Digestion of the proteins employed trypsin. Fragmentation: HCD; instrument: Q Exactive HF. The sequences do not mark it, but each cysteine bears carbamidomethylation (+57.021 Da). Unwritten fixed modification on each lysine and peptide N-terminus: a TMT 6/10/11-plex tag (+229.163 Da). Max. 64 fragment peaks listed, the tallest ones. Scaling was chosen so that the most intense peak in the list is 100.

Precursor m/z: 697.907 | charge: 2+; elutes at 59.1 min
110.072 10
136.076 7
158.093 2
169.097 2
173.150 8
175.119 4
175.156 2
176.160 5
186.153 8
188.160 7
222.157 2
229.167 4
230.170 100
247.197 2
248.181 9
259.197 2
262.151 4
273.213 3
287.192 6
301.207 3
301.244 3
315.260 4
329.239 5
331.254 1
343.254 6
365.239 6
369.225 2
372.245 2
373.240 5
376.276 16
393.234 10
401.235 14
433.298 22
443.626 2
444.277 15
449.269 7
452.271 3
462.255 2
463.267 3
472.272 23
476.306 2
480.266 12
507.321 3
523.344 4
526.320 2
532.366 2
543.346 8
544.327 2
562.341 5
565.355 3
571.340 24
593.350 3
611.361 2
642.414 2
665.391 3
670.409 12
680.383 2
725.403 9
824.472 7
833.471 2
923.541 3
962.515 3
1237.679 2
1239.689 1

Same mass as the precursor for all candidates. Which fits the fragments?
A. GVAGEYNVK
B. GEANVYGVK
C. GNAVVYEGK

The peptide is GNAVVYEGK (C). Matched b and y fragment ions: 2 for A, 3 for B and 13 for C.

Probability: 0.99
Peaks accounted for:
* 136.076 = imm Y
* 230.170 = cleaved tag
* 259.197 = a1+
* 287.192 = b1+
* 373.240 = a2+
* 376.276 = y1+
* 401.235 = b2+
* 433.298 = y2+
* 444.277 = a3+
* 472.272 = b3+
* 543.346 = a4+
* 544.327 = y3-H2O+
* 562.341 = y3+
* 571.340 = b4+
* 642.414 = a5+
* 670.409 = b5+
* 725.403 = y4+
* 824.472 = y5+
* 833.471 = b6+
* 923.541 = y6+
* 962.515 = b7+